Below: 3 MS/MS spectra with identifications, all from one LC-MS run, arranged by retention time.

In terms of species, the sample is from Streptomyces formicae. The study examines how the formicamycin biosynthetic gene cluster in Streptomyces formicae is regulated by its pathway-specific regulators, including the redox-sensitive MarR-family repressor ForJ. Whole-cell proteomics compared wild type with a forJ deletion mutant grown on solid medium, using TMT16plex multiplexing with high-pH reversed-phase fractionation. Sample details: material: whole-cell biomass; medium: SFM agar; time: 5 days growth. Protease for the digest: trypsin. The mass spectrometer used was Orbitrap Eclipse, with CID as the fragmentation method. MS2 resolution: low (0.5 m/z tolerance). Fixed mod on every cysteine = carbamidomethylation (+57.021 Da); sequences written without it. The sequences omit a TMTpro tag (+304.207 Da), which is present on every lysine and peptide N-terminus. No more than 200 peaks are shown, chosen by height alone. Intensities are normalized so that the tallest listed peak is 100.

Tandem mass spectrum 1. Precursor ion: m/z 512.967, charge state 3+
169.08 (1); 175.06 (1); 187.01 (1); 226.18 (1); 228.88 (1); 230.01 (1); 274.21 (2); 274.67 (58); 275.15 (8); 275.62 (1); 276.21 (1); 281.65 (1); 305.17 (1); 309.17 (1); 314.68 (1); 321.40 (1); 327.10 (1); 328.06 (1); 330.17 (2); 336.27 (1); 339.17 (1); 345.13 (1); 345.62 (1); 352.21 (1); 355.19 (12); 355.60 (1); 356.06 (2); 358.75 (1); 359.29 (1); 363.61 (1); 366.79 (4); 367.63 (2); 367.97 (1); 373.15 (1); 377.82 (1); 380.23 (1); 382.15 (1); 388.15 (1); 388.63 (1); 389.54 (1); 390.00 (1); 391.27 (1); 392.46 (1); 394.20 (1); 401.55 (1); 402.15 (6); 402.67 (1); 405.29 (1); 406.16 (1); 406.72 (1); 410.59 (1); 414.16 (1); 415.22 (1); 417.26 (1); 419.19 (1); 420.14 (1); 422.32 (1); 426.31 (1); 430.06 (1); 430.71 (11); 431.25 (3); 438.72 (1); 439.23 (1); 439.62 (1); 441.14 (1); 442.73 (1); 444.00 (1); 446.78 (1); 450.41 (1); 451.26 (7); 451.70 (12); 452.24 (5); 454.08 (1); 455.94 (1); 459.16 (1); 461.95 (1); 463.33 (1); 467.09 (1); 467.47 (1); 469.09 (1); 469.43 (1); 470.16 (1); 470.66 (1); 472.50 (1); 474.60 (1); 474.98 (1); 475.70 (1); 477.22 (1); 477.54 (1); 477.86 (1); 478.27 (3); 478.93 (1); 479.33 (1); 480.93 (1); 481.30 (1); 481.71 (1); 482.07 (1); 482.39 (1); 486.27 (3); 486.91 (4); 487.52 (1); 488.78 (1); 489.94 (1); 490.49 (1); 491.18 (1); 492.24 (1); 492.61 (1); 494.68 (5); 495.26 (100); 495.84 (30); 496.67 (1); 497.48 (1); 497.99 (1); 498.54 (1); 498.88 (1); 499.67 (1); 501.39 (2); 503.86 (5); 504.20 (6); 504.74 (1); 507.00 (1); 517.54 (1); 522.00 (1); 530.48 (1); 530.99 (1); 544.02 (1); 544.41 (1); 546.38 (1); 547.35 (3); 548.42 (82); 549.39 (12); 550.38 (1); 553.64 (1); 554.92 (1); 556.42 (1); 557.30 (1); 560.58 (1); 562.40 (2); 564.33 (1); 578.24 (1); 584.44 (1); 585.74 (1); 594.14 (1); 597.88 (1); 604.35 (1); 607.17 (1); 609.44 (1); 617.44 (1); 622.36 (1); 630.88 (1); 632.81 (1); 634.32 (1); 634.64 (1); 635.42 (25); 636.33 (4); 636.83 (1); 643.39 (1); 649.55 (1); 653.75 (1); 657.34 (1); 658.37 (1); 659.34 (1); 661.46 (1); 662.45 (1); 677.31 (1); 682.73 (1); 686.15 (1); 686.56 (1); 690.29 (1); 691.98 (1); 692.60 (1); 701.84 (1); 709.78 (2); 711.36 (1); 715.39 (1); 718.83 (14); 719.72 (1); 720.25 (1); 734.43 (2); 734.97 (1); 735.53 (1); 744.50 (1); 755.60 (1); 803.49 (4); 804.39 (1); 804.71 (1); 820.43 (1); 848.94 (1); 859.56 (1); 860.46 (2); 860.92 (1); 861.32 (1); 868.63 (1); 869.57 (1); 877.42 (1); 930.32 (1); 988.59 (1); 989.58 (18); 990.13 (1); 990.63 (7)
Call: TASAPAGEPK - secure, 99%
Calculated monoisotopic mass: 1535.8805 Da; Taxon: Streptomyces formicae; Order taken from the database: T1-A4
Peak assignments: y2++ = 274.67; b5++ = 366.79; b7++ = 430.71; y1 = 451.26; y6++ = 451.70; b8-H2O++ = 486.27; b8++ = 495.26; y2 = 548.42; y2 M+1 = 549.39; b4 = 635.42; b4 M+1 = 636.33; b6 = 803.49; b6 M+1 = 804.39; b7 = 860.46; b8 = 989.58

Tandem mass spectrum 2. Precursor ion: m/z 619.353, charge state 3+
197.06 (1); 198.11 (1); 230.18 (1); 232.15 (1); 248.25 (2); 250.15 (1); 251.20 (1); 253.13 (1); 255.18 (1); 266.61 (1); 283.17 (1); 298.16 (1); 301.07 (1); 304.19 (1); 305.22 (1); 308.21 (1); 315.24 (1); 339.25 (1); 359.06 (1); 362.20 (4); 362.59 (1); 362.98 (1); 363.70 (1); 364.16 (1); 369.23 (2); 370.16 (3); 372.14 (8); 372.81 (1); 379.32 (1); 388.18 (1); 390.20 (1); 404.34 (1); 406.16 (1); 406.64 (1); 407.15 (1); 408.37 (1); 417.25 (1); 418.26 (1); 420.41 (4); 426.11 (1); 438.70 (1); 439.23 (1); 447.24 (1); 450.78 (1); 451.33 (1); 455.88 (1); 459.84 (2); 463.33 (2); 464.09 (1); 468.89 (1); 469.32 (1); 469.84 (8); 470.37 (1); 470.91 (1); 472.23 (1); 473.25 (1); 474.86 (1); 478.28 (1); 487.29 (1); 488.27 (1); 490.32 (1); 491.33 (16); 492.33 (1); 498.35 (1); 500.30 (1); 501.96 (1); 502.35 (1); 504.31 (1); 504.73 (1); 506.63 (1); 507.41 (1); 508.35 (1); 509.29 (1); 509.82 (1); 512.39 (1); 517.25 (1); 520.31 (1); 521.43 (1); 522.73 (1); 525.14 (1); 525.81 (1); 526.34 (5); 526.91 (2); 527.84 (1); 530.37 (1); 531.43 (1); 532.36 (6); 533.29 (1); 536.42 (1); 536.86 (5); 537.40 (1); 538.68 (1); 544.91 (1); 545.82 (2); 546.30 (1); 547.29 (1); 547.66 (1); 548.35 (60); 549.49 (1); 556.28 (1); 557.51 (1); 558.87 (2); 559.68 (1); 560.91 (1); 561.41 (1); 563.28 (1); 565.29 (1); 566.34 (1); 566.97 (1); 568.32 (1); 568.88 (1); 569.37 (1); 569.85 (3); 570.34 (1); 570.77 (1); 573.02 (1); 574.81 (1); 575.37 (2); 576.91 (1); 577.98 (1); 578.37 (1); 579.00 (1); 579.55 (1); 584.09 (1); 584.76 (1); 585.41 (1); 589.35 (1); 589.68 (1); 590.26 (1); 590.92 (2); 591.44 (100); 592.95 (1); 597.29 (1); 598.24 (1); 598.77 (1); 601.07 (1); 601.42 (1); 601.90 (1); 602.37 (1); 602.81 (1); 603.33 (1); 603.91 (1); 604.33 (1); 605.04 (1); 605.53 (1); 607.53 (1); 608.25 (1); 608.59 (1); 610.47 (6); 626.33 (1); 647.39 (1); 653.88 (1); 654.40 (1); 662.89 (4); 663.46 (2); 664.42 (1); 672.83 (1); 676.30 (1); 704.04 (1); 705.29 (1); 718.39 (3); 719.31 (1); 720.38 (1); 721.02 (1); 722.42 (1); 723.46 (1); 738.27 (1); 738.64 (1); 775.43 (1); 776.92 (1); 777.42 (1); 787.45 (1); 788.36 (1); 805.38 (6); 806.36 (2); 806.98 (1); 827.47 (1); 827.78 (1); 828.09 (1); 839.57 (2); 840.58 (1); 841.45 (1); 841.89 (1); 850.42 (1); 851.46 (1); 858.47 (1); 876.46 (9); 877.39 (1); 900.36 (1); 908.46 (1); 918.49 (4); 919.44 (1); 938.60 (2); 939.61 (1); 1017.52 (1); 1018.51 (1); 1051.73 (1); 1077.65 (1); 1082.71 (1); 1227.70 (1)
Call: VQPPLVISDADLER - probable, 90%
Calculated monoisotopic mass: 1855.0376 Da; Taxon: Streptomyces formicae; Order taken from the database: V1-L5, D9-R14
Peak assignments: b5++ = 420.41; b6++ = 469.84; b7++ = 526.34; b8++ = 569.85; y6 = 718.39; y6 M+1 = 719.31; y7 = 805.38; y7 M+1 = 806.36; y8 = 918.49; y8 M+1 = 919.44; b6 = 938.60; b6 M+1 = 939.61

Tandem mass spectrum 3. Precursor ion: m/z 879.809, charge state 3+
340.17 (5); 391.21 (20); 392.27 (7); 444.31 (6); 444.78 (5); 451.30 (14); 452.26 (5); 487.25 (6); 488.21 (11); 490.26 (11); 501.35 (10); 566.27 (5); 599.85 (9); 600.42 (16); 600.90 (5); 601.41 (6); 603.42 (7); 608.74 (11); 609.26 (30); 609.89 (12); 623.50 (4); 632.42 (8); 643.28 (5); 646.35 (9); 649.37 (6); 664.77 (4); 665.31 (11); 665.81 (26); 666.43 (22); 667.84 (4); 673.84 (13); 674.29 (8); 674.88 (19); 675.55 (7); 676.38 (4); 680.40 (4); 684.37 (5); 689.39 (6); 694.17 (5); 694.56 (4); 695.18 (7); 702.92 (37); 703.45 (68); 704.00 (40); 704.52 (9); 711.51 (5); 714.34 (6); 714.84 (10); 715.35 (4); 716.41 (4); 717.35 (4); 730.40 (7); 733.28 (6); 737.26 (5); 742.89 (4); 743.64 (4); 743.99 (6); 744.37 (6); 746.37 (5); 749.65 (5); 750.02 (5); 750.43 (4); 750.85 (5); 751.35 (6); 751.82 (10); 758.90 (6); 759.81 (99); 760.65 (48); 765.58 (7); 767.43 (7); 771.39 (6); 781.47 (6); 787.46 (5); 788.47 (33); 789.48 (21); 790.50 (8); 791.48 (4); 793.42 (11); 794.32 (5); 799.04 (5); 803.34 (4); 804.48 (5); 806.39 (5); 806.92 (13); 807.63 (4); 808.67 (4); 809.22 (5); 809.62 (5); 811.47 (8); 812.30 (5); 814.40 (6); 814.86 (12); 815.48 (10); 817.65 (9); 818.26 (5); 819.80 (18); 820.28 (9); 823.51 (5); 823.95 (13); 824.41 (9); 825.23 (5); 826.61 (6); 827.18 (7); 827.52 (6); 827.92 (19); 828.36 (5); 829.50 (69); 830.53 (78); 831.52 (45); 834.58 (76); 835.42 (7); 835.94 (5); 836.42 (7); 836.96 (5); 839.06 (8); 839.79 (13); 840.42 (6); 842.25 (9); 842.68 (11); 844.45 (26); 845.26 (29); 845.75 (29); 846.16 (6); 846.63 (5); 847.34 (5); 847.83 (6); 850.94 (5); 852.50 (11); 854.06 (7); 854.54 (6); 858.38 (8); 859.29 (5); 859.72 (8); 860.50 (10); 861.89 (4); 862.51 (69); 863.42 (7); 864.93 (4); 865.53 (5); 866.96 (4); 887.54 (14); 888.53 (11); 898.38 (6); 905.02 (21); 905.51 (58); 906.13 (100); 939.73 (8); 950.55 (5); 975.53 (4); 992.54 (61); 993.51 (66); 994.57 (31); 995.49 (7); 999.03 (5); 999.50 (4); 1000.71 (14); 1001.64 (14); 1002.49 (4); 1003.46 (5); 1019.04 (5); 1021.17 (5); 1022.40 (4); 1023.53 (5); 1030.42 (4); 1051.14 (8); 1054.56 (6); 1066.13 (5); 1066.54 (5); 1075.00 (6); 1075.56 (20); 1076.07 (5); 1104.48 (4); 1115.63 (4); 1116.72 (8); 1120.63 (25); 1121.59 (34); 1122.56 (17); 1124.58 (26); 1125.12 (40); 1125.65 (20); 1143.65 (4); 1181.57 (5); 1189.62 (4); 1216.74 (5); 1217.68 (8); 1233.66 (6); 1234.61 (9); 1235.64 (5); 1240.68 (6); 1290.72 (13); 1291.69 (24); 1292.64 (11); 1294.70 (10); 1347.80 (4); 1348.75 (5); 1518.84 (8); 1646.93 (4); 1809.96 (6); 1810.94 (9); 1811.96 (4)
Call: DLVGVVIDTMGLQYPELVTDR - probable, 90%
Calculated monoisotopic mass: 2636.4056 Da; Taxon: Streptomyces formicae; Order taken from the database: D1-V3, D8-T9, P15-E16, T19-R21
Peak assignments: y3 = 391.21; y4 = 490.26; y5 = 603.42; b3 = 632.42; b4 = 689.39; b11++ = 702.92; b12++ = 759.81; b5 = 788.47; b5 M+1 = 789.48; y7-H2O = 811.47; y7-H2O M+1 = 812.30; y14++ = 819.80; b13++ = 823.95; y7 = 829.50; b6 = 887.54; b14++ = 905.02; y8 = 992.54; b7 = 1000.71; y9 = 1120.63; b18++ = 1124.58; b9 = 1216.74; y10 = 1233.66; y11 = 1290.72; b10 = 1347.80